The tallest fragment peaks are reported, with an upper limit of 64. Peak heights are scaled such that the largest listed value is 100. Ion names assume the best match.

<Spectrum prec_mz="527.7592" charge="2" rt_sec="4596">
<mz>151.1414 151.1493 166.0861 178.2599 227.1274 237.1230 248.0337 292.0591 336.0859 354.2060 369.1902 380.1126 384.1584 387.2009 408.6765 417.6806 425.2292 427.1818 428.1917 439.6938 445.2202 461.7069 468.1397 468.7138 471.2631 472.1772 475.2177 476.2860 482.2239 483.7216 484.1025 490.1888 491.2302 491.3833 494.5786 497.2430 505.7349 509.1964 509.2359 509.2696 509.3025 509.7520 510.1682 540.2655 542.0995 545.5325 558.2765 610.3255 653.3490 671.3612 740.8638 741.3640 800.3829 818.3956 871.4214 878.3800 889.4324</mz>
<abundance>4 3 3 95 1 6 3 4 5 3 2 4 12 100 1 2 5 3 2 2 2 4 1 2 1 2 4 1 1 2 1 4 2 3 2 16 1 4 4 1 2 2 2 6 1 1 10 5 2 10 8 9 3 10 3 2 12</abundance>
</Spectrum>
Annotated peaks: 166.0861 y1+ | 237.1230 y2+ | 384.1584 y3+ | 427.1818 b4-H2O+ | 497.2430 y4+ | 540.2655 b5-H2O+ | 558.2765 b5+ | 610.3255 y5+ | 653.3490 b6-H2O+ | 671.3612 b6+ | 800.3829 b7-H2O+ | 818.3956 b7+ | 871.4214 b8-H2O+ | 889.4324 b8+
Rank 1: EVSEILM[Oxidation]AF
P(correct): 99%
Other possibilities: none
Modifications: oxidation on M7; Elemental formula: C47H75N9O16S; Monoisotopic mass: 1053.5052 Da; Backbone bonds with an ion: 5 of 8; Source protein: DENN domain-containing protein 5A (DENND5A, Q6IQ26); Position in protein: 410-418; Taxon: Homo sapiens; Neutral mass: 1053.504 Da; Order taken from the database: E1-E4

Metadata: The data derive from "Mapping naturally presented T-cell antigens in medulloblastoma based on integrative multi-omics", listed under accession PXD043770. The sample was obtained from Homo sapiens. Sample conditions: material: brain tumor tissue; clinical group: medulloblastoma; extract: HLA class I immunoprecipitation (W6/32). No protease step here; the peptides were measured undigested. Mass spectrometer: Orbitrap Fusion Lumos. Fragmentation method: CID.